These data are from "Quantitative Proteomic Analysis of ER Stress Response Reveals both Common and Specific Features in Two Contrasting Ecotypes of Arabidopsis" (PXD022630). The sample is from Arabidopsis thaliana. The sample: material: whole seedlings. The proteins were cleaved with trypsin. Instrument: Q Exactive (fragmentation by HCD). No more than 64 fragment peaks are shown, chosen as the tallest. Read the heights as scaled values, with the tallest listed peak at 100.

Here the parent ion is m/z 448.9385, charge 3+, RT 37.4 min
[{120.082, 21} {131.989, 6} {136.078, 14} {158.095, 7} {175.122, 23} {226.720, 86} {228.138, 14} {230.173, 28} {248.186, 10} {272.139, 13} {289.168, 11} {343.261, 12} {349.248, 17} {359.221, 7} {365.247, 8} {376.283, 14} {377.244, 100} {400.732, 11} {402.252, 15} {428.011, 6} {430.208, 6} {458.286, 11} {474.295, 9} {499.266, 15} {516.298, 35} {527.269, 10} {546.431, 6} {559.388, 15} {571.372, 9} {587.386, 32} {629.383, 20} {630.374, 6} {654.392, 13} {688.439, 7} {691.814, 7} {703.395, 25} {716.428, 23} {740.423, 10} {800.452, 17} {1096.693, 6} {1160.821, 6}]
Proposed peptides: {"[+229.1629]-FPLELNLNR": "secure"}
Calculated mass: 1343.7764 Da; Precursor error: +12.8 ppm; Bond coverage: 8 of 8; Precursor neutral mass: 1343.794 Da; Order taken from the database: none
Fragment ions:
377.244,b1
516.298,y4
587.386,b3
230.173,intact tag
175.122,y1
716.428,b4
120.082,immonium F
629.383,y5
349.248,a1
402.252,y3
499.266,y4-NH3
559.388,a3
228.138,int. LN
272.139,y2-NH3
289.168,y2
740.423,y6-H2O
474.295,b2
688.439,a4
158.095,y1-NH3